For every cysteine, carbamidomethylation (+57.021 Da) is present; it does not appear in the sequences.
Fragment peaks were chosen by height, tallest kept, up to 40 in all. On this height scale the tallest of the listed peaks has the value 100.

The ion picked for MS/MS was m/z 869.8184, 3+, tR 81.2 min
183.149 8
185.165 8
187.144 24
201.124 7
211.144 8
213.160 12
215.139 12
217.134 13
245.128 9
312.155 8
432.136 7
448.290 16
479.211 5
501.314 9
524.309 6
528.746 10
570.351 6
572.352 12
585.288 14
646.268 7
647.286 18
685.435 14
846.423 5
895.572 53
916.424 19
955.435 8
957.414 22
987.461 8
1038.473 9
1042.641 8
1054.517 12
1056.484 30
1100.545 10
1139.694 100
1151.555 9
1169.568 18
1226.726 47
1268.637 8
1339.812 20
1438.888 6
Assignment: TLSGDGDPVDVLVLSPFPILAGAVVR
Posterior probability: 99%
Competing matches: -
Modifications: none; Theoretical neutral mass: 2606.4320 Da; From protein: Inorganic pyrophosphatase (ppa, Q0KDM7); Position in protein: 62-87; Species: Cupriavidus necator; Measured neutral mass: 2606.433 Da; Specificity: one end was not made by the enzyme
What each peak is: y5 501.31 | y6 572.35 | y7 685.44 | y9 895.57 | y9(2+) 448.29 | y10 1042.64 | y11 1139.69 | y11(2+) 570.35 | y12 1226.73 | y13 1339.81 | y14 1438.89 | b2 215.14 | b7 646.27 | b10 957.41 | b11 1056.48 | b12 1169.57 | b13 1268.64 | b11-H2O 1038.47 | b12-H2O 1151.56 | a2 187.14 | int. PI-CO 183.15 | int. VL-CO 185.17 | int. LS 201.12 | int. PI 211.14 | int. VL 213.16 | int. PF-CO 217.13 | int. PF 245.13 | int. DPV 312.16 | int. PVDVL 524.31

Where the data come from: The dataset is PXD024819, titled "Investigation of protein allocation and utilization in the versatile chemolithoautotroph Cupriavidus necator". The analysed material came from Cupriavidus necator H16. The sample: strain: H16 (DSM 428); genome: GCA_000009285.2; material: whole cells; setting: chemostat steady state; medium: minimal medium, ammonium limitation (fructose carbon source); dilution rate: 0.25 per hour. The digest was prepared with trypsin. Instrument used: Q Exactive HF. Fragmentation used: HCD.